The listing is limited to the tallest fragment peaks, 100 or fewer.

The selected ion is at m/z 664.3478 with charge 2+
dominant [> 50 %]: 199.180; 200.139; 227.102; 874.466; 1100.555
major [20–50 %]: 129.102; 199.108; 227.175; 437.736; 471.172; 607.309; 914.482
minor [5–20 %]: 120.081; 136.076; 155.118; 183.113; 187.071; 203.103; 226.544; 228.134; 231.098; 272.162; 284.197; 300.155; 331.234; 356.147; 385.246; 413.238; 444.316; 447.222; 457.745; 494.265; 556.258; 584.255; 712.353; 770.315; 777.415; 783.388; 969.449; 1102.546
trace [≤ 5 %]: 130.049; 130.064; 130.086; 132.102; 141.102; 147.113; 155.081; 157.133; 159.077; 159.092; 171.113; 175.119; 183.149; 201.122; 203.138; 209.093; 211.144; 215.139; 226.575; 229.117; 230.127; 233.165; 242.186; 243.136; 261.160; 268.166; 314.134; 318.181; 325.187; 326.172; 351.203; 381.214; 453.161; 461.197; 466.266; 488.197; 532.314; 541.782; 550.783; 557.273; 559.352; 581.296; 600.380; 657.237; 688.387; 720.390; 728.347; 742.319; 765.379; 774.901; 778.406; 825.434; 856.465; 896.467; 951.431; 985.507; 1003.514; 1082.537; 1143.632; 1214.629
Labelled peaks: 147.113 [y_1 +K]; 381.214 [y_3 +SF]; 607.309 [y_5 +PE]; 720.390 [y_6 +L]; 777.415 [y_7 +G]; 874.466 [y_8 +P]; 437.736 [y_8(2+)]; 1003.514 [y_9 +E]; 1100.555 [y_10 +P]; 550.783 [y_10(2+)]; 228.134 [b_2 +NL]; 325.187 [b_3 +P]; 129.102 [y_1-18]; 130.086 [y_1-17]; 856.465 [y_8-18]; 985.507 [y_9-18]; 541.782 [y_10-18(2+)]; 200.139 [a_2]; 268.166 [internal-PGL]; 314.134 [internal-PES]; 581.296 [internal-PGLPES]; 120.081 [Imm-F]
Leading candidate: NLPEPGLPESFK (99%)
Modifications: none | Molecular formula: C61H94N14O19 | Theoretical neutral mass: 1326.6820 Da | Error: -0.7 ppm | Explained intensity: 37% | Bonds covered: 8 of 11 | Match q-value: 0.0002 | Protein's organism: Fervidobacterium pennivorans | Neutral mass: 1326.681 Da

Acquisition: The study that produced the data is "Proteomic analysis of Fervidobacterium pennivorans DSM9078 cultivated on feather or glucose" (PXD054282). The specimen is from Fervidobacterium pennivorans DSM 9078. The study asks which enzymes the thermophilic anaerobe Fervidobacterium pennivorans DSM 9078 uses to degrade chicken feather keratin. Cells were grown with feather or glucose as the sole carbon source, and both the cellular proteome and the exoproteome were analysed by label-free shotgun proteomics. Conditions of this sample: strain: DSM 9078; genome: CP003260. For digestion, trypsin was used. Recorded on Orbitrap Exploris 480.